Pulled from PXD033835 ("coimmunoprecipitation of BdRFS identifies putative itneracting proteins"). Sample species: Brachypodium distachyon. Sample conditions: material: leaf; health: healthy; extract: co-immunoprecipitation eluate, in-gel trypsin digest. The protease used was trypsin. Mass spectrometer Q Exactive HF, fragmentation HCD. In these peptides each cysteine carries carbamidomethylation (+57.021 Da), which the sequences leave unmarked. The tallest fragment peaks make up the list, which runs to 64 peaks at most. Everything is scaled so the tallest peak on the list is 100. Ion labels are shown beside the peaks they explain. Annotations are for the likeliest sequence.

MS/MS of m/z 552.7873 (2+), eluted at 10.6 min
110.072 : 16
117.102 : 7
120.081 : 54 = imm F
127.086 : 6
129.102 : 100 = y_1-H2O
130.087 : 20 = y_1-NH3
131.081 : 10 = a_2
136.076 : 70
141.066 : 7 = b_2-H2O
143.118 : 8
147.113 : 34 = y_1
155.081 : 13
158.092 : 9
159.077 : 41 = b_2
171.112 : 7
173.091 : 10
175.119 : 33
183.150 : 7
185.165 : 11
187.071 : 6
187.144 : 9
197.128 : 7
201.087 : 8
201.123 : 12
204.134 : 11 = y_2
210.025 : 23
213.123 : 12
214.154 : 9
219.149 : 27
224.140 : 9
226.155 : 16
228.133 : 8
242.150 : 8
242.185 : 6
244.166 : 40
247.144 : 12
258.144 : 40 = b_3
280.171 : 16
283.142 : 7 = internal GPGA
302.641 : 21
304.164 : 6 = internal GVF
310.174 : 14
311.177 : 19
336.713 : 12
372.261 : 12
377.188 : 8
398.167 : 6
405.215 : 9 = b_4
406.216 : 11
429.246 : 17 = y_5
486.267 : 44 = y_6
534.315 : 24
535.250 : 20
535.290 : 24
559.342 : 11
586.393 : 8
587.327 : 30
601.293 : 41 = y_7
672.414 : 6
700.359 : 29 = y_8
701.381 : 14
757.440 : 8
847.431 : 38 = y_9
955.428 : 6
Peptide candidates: {"TGVFVDGPGAGK": "99%"}
Modifications: none
Formula: C49H77N13O16
Monoisotopic mass: 1103.5611 Da
Share of listed intensity explained: 43%
Cleavages seen: 8 of 11
Protein: Glyceraldehyde-3-phosphate dehydrogenase (LOC100829538, A0A0Q3LKL4)
Position in protein: 178-189
Taxon: Brachypodium distachyon
Precursor neutral mass: 1103.560 Da
Peptide ends: one end was not made by the enzyme